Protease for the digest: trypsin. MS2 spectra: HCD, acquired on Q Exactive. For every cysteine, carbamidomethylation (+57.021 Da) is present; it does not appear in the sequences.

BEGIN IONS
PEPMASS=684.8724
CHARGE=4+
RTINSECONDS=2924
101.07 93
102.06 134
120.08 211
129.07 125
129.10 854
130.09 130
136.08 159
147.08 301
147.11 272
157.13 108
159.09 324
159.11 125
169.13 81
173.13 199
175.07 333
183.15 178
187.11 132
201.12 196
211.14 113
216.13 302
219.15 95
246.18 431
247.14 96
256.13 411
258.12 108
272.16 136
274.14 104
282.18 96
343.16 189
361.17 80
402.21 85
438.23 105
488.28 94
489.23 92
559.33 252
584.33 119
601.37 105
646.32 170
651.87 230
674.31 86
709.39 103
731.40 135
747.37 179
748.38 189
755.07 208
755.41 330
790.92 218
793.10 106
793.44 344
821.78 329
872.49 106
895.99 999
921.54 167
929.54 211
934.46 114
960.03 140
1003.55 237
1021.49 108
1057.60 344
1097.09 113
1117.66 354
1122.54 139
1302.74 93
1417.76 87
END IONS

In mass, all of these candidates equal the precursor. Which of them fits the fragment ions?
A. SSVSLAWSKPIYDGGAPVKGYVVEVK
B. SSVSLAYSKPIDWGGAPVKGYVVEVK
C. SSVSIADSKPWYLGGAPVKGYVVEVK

A; SSVSLAWSKPIYDGGAPVKGYVVEVK. Ion matches (b and y): 19 for A, 14 for B and 15 for C.

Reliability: confident
Assignments: {"y17++": 895.99, "y1-H2O+": 129.10, "y2+": 246.18, "b3-H2O+": 256.13, "y10+": 1117.66, "y7+": 793.44, "b2+": 175.07, "y23+++": 821.78, "imm(W)": 159.09, "int. SK": 216.13, "a2+": 147.08, "y1+": 147.11, "y10++": 559.33, "y19++": 1003.55, "y13++": 651.87, "y15++": 790.92, "int. SL-CO": 173.13, "int. SL": 201.12, "b4-H2O+": 343.16, "int. PI-CO": 183.15, "y8+": 921.54, "imm(Y)": 136.08, "y18++": 960.03, "int. SLA": 272.16, "y20+++": 731.40, "imm(E)": 102.06, "int. SV": 187.11, "y1-NH3+": 130.09, "int. SV-CO": 159.11, "int. GA": 129.07, "int. PI": 211.14, "int. AW": 258.12, "b3+": 274.14, "y14++": 709.39, "y13+": 1302.74, "int. GA-CO": 101.07, "int. PIYD": 489.23, "y14+": 1417.76, "int. WSK": 402.21, "b4+": 361.17}